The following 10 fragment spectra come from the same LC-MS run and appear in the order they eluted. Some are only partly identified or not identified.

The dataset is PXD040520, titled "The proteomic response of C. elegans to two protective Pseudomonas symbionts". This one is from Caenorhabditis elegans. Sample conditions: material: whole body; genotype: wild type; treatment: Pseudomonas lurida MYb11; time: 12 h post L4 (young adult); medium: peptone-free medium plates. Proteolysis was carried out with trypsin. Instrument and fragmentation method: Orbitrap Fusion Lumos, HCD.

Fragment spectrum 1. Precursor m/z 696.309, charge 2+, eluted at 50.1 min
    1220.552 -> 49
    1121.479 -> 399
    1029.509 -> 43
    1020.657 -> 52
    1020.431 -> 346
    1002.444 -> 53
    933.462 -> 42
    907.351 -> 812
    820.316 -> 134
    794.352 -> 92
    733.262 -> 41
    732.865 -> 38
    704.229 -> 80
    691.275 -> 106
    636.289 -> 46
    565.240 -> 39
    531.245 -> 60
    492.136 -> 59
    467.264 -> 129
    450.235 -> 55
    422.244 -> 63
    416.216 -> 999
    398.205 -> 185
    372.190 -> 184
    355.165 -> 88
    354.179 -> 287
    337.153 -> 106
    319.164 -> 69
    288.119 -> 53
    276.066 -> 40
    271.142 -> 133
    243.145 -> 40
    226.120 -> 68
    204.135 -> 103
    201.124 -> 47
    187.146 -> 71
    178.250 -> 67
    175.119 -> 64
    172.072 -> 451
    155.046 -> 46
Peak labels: y2 +GK at 204.135; y3 +N[Deamidated] at 319.164; y4 +P at 416.216; y5 +D at 531.245; y6 +C[Carbamidomethyl] at 691.275; y7 +E at 820.316; y8 +S at 907.351; y9 +I at 1020.431; y10 +T at 1121.479; y11 +V at 1220.552; b2 +GN at 172.072; b3 +V at 271.142; b4 +T at 372.190; y4-H2O at 398.205; b2-NH3 at 155.046; b4-H2O at 354.179; b4-NH3 at 355.165; b5-H2O at 467.264; a3 at 243.145; internal VT at 201.124; internal C[Carbamidomethyl]D at 276.066
Top candidate: GNVTISEC[Carbamidomethyl]DPN[Deamidated]GK
Match confidence: confident
Cleavages seen: 10 of 12 | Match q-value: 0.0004 | Residues whose order the peaks leave open: G1-N2, G12-K13

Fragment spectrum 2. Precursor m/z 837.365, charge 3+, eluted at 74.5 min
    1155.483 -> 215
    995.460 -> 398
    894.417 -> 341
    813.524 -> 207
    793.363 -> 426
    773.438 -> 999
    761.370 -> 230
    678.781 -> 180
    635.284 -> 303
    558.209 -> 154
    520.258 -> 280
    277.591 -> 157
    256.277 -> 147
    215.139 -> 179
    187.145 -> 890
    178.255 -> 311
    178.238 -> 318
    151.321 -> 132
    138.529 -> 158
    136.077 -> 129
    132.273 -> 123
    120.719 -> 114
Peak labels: y4 at 520.258; y5 +N[Deamidated] at 635.284; y7 +GT at 793.363; y9 +TT at 995.460; y10 +C[Carbamidomethyl] at 1155.483; b2 +TI at 215.139; b7 at 761.370; a2 at 187.145; immonium Y at 136.077
Top candidate: TISTDKDITGYC[Carbamidomethyl]C[Carbamidomethyl]TTGTN[Deamidated]C[Carbamidomethyl]NVK
Match confidence: fairly confident
Also possible: TISTDKDITGYC[Carbamidomethyl]C[Carbamidomethyl]TTGTNC[Carbamidomethyl]N[Deamidated]VK (doubtful)
Cleavages seen: 7 of 21 | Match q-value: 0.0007 | Residues whose order the peaks leave open: T1-I2, S3-D7, I8-C12, G16-T17, C19-K22

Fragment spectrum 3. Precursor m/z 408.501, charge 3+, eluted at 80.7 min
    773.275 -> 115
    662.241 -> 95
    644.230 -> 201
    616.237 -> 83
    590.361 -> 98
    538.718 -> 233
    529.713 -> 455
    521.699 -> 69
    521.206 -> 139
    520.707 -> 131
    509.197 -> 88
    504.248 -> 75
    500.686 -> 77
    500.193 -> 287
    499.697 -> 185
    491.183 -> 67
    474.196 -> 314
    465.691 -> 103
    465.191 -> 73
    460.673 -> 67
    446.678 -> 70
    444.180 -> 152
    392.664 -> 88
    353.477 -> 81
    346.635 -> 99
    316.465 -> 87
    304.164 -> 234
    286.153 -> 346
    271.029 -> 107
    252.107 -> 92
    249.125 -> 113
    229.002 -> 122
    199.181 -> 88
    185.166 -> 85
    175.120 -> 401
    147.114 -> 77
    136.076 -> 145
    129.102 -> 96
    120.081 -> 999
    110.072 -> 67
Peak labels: y1 +R at 175.120; y2 +E at 304.164; y4 +AE at 504.248; y6(2+) +IE[Cation:Ca] at 392.664; y7(2+) +Y at 474.196; y7(3+) at 316.465; y8(2+) +E at 538.718; y2-H2O at 286.153; y7-H2O(2+) at 465.191; y8-H2O(2+) at 529.713; a2 at 249.125; immonium F at 120.081; immonium Y at 136.076
Top candidate: FEYIEAEER with a calcium ion in place of two protons (+37.947 Da); the site is not settled
Match confidence: fairly confident

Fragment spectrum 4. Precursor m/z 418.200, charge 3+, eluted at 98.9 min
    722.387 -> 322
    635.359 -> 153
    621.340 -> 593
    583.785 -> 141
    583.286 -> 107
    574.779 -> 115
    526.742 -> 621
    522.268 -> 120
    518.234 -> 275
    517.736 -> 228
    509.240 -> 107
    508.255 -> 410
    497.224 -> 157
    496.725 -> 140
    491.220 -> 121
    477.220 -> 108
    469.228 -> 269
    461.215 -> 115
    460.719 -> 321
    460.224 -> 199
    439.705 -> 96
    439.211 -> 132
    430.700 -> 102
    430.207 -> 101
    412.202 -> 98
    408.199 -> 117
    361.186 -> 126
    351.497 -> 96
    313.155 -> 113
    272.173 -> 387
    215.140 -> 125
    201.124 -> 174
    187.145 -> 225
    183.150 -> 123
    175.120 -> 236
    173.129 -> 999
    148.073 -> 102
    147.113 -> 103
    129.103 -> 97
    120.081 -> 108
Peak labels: y1 +R at 175.120; y2 +P at 272.173; y8(2+) at 469.228; y8(3+) at 313.155; y9(2+) +D at 526.742; y9(3+) at 351.497; y10(2+) +L at 583.286; b2 +SL at 201.124; y8-H2O(2+) at 460.224; y8-NH3(2+) at 460.719; y9-H2O(2+) at 517.736; y9-NH3(2+) at 518.234; a2 at 173.129; p-H2O(3+) at 412.202; y10(2+) iso1 at 583.785
Top candidate: SLDQLSLGEPR with a calcium ion in place of two protons (+37.947 Da); the site is not settled
Match confidence: fairly confident

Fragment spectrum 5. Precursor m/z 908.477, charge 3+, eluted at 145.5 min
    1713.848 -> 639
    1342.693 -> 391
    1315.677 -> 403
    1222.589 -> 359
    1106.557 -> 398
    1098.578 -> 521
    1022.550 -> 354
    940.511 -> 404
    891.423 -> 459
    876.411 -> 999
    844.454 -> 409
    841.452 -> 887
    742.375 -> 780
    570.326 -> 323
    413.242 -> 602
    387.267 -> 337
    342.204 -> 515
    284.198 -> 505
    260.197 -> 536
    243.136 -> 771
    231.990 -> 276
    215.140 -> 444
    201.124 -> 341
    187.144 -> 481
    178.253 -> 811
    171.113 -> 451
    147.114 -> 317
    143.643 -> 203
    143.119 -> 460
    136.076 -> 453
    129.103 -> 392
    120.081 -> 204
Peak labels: y1 +K at 147.114; y2 +L at 260.197; y4 +YF at 570.326; y6 +GD at 742.375; y7 +V at 841.452; y8 +V at 940.511; y10 +SA at 1098.578; b2 +AV at 171.113; b3 +L at 284.198; b4 +E at 413.242; y1-H2O at 129.103; a2 at 143.119; internal LE-CO at 215.140; internal LE at 243.136; internal VLE at 342.204; immonium F at 120.081; immonium Y at 136.076
Top candidate: AVLEVIEEEKLQENSAVVGDYFLK via the M+1 peak
Match confidence: tentative
Also possible: AVLEVIEEEKLQEN[Deamidated]SAVVGDYFLK (doubtful); AVLEVIEEEKLQ[Deamidated]ENSAVVGDYFLK (doubtful)

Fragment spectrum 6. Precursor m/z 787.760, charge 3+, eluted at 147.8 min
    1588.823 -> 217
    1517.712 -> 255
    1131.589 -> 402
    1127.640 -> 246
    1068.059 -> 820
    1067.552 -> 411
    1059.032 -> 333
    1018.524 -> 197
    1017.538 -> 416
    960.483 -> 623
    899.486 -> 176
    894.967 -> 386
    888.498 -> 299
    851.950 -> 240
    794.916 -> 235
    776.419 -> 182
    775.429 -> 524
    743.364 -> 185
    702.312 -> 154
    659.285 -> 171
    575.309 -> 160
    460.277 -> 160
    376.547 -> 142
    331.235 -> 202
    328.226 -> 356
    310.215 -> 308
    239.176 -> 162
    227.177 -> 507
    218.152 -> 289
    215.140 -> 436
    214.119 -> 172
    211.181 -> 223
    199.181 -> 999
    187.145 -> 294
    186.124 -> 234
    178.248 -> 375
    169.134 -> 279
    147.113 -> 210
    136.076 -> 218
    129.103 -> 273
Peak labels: y1 +K at 147.113; y2 +A at 218.152; y3 +L at 331.235; y4 +E at 460.277; y5 +D at 575.309; y7 +SL at 775.429; y8 +I at 888.498; y9 +E at 1017.538; y10 +N at 1131.589; y14 at 1588.823; y14(2+) at 794.916; y16(2+) +SL at 894.967; y17(2+) +M at 960.483; y19(2+) +TL at 1067.552; b2 +LL at 227.177; b3 +T at 328.226; y1-H2O at 129.103; y19-NH3(2+) at 1059.032; b3-H2O at 310.215; a2 at 199.181; internal LT-CO at 187.145; internal LT at 215.140; y19(2+) iso1 at 1068.059
Top candidate: LLTLMSLAEEKNEISLDELAK via the M+1 peak
Match confidence: confident
Cleavages seen: 14 of 20 | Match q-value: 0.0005 | Residues whose order the peaks leave open: S6-L7, A8-K11, S15-L16

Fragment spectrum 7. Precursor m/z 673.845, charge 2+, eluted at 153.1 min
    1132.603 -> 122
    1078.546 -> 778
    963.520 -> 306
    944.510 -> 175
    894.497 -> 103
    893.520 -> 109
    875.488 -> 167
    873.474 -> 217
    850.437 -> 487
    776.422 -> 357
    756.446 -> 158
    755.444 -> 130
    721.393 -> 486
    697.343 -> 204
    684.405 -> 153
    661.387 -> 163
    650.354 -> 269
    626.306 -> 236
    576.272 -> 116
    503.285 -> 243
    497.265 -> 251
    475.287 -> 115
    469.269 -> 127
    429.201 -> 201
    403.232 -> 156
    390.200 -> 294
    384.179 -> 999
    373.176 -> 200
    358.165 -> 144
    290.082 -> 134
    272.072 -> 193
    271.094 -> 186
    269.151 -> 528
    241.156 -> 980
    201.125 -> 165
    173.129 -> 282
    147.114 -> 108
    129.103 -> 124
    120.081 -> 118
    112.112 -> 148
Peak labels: y1 +K at 147.114; y3 +NE at 390.200; y4 +L at 503.285; y5 +F at 650.354; y6 +A at 721.393; y7 +E at 850.437; y8 +L at 963.520; y9 +D at 1078.546; b2 +[Delta:H(2)C(2)]-IE at 269.151; b3 +D at 384.179; b4 +L at 497.265; b5 +E at 626.306; b6 +A at 697.343; y1-H2O at 129.103; y3-NH3 at 373.176; a1 at 112.112; a2 at 241.156; a4 at 469.269; internal EDL at 358.165; internal DLEA at 429.201; immonium F at 120.081
Top candidate: [Delta:H(2)C(2)]-IEDLEAFLNEK
Match confidence: fairly confident
Cleavages seen: 8 of 10 | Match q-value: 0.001 | Residues whose order the peaks leave open: I1-E2, N9-E10

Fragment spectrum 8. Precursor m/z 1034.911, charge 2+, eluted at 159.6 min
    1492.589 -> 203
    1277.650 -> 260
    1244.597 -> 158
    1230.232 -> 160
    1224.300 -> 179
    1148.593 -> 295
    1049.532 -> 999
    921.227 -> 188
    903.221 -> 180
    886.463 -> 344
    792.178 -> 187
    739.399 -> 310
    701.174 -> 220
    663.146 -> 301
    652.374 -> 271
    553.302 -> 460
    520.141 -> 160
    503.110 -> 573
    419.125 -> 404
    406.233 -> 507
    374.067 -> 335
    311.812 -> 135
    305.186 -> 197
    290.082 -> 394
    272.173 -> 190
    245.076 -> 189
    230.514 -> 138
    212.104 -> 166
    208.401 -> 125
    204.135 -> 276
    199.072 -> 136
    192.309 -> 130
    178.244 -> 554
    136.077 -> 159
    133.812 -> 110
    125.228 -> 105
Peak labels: y2 +GK at 204.135; y3 +T at 305.186; y4 +T at 406.233; y5 +F at 553.302; y6 +V at 652.374; y7 +S at 739.399; y8 +F at 886.463; y9 +Y at 1049.532; y10 +V at 1148.593; y11 +E at 1277.650; b3 +C[Pyro-carbamidomethyl]DD at 374.067; b4 +E at 503.110; b5 +C[Carbamidomethyl] at 663.146; b6 +E at 792.178; b7 +E at 921.227; b7-H2O at 903.221; internal DE at 245.076; internal EC[Carbamidomethyl] at 290.082; internal EC[Carbamidomethyl]E at 419.125; immonium Y at 136.077
Top candidate: C[Pyro-carbamidomethyl]DDEC[Carbamidomethyl]EEVYFSVFTTGK
Match confidence: leaning

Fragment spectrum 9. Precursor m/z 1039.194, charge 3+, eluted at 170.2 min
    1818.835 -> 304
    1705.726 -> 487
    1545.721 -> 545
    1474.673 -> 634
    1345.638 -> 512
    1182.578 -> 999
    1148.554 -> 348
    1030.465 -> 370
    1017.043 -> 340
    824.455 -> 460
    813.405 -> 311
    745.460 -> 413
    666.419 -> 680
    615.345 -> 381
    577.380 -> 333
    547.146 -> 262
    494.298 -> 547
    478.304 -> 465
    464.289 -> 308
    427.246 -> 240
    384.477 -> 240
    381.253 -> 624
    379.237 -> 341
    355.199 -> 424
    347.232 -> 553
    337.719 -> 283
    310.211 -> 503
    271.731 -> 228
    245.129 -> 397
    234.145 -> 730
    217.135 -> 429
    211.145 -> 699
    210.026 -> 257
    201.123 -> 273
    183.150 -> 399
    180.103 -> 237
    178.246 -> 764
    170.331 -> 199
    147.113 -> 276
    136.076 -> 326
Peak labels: y1 +K at 147.113; y2 +S at 234.145; y3 +L at 347.232; y4 +F at 494.298; y8 at 824.455; y11 +DNE at 1182.578; y12 +Y at 1345.638; y13 +E at 1474.673; y14 +A at 1545.721; y15 +C[Carbamidomethyl] at 1705.726; y16 +L at 1818.835; b4-H2O at 379.237; b5-H2O at 478.304; internal PL-CO at 183.150; internal SI at 201.123; internal PL at 211.145; internal PF-CO at 217.135; internal PF at 245.129; internal PLVA at 381.253; immonium Y at 136.076
Top candidate: SVPLVATLAPFSILC[Carbamidomethyl]AEYDNETSAAFLSK via the M+1 peak
Match confidence: fairly confident
Cleavages seen: 11 of 28 | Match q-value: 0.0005 | Residues whose order the peaks leave open: S1-I13, D19-E21, T22-A25

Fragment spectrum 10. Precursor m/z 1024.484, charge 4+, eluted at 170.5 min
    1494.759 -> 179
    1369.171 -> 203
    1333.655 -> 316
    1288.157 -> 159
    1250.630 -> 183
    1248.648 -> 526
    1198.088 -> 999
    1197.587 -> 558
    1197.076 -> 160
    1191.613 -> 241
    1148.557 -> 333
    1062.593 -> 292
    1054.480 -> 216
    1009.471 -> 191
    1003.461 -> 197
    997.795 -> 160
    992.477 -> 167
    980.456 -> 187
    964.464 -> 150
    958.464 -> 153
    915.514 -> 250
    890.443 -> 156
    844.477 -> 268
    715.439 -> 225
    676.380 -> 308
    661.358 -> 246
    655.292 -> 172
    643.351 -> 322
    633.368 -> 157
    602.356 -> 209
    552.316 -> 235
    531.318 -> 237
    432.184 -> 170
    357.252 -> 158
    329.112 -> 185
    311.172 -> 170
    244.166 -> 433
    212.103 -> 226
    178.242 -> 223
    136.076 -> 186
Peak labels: y2 +PK at 244.166; y3 +L at 357.252; y5 +SS at 531.318; y6 +A at 602.356; y7 +L at 715.439; y8 +E at 844.477; y9 +A at 915.514; y10 +F at 1062.593; y11 +E at 1191.613; y12 +G at 1248.648; b6 at 661.358; b6-H2O at 643.351; a6 at 633.368; internal VPN at 311.172; internal PNVLQ at 552.316
Top candidate: LM[Oxidation]TSLVPNVLQVC[Carbamidomethyl]NETSDEDDSDGPLGEFAELASSLPK via the M+1 peak
Match confidence: fairly confident
Cleavages seen: 11 of 37 | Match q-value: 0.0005 | Residues whose order the peaks leave open: L1-V6, P7-L26, P37-K38